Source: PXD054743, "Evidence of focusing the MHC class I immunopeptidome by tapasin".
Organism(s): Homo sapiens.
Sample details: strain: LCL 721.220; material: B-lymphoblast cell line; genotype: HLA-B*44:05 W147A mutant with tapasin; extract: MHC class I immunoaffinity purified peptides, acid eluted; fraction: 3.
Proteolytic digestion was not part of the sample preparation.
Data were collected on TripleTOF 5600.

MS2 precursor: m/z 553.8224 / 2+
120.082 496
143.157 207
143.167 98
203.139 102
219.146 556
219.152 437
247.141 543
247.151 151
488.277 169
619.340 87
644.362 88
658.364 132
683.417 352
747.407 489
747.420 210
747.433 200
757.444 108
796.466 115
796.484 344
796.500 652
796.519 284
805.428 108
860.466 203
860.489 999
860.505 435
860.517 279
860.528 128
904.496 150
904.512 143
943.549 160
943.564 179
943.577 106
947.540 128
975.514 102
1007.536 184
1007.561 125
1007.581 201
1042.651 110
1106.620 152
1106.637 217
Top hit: VFLQRLM(ox)AL
Est. probability: 99%
Runners-up: n/a
Calculated mass: 1105.6318 Da
Explained intensity: 45%
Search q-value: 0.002
Source protein: RNA cytidine acetyltransferase (NAT10, Q9H0A0)
Protein's organism: Homo sapiens
Observed mass: 1105.630 Da
Fragment assignments: 120.082 (Imm-F) | 203.139 (y2) | 219.152 (a2) | 247.141 (b2) | 488.277 (b4) | 619.340 (y5) | 644.362 (b5) | 683.417 (y6-CH4SO) | 747.420 (y6) | 757.444 (b6) | 796.500 (y7-CH4SO) | 860.505 (y7) | 904.512 (b7) | 943.564 (y8-CH4SO) | 947.540 (a8) | 975.514 (b8) | 1007.561 (y8) | 1106.620 (p)